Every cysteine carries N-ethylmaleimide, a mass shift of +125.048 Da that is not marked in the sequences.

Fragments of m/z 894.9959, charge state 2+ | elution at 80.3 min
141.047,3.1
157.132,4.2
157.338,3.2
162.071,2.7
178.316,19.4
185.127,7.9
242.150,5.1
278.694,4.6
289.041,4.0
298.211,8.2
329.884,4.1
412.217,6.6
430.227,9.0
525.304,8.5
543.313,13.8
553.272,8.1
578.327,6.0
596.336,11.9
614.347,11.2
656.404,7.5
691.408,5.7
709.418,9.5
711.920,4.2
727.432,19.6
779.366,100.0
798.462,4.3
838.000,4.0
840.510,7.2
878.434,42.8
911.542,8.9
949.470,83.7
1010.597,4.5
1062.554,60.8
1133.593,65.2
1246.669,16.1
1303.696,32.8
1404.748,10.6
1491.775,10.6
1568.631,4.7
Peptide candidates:
1) ALISTGLAIAVPEGTYGR (likely)
2) ALISTGIAIAVPEGTYGR (long shot)
I/L variants: identical fragment masses.
Peak annotations, taking the likeliest candidate: 157.13 -> a2; 185.13 -> b2; 242.15 -> int(GLA); 298.21 -> b3; 525.30 -> b6-H2O; 543.31 -> b6; 553.27 -> y5; 709.42 -> b8-H2O; 727.43 -> b8; 779.37 -> y7; 840.51 -> b9; 878.43 -> y8; 949.47 -> y9; 1062.55 -> y10; 1133.59 -> y11; 1246.67 -> y12; 1303.70 -> y13; 1404.75 -> y14; 1491.78 -> y15

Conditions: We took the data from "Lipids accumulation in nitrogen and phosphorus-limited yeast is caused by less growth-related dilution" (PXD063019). Organisms in this study: Yarrowia lipolytica and Rhodotorula toruloides. Conditions of this sample: strain: IFO0880; material: cells; method: label-free data-dependent acquisition, Orbitrap Fusion Lumos. For digestion, trypsin was used. The data were collected using HCD fragmentation.